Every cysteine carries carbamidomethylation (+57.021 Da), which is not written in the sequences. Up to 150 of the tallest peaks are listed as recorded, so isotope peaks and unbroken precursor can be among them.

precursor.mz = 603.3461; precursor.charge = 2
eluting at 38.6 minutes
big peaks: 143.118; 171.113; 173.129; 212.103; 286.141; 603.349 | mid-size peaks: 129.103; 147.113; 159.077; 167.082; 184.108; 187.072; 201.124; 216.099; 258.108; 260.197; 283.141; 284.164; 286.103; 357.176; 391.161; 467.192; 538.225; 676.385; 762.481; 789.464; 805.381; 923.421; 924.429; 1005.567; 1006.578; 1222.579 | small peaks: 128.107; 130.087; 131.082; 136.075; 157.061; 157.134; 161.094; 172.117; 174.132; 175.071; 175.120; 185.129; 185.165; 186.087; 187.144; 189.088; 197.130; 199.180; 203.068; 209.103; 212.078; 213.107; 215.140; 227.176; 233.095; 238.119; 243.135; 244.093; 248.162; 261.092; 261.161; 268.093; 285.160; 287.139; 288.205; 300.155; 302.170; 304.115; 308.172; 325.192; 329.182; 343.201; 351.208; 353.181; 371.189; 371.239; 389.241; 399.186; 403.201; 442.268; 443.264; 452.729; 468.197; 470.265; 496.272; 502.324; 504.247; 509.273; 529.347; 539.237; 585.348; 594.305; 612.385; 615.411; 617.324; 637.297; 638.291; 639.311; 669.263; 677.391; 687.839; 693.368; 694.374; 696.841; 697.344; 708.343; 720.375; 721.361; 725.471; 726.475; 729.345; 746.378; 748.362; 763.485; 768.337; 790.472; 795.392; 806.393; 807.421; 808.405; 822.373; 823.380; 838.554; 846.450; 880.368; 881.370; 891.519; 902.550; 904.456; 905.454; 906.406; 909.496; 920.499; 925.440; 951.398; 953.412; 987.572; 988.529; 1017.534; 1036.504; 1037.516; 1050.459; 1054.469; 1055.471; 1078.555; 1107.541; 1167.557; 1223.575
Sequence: SINEFLLELK
Probability: 99%
Not ruled out: -
Mods: none; Molecular formula: C56H92N12O17; Share of listed intensity explained: 26%; Precursor neutral mass: 1204.678 Da; Residues the ladder does not order: S1-I2
Labelled peaks: y(1)-H2O at 129.10 | y(1)-NH3 at 130.09 | y(1) at 147.11 | a(2) at 173.13 | a(2) isotope at 174.13 | b(2) at 201.12 | y(2) at 260.20 | int. INE at 357.18 | y(3) at 389.24 | int. NEF at 391.16 | y(4) at 502.32 | int. INEF at 504.25 | prec++ at 603.35 | y(5) at 615.41 | y(6) at 762.48 | y(6) isotope at 763.49 | y(7) at 891.52 | y(8) at 1005.57 | y(8) isotope at 1006.58

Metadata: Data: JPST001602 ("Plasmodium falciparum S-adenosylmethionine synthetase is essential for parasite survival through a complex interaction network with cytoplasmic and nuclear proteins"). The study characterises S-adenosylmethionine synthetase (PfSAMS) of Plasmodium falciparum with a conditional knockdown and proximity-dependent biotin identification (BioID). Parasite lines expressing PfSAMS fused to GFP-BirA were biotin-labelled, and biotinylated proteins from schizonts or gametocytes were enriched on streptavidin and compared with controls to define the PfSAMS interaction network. Sample conditions: organism: Plasmodium falciparum; strain: NF54; extract: streptavidin pull-down of biotinylated proteins; method: nanoLC-MS/MS Orbitrap Exploris 480 DDA positive mode. Proteins were cut into peptides with trypsin. The spectra were recorded with HCD fragmentation.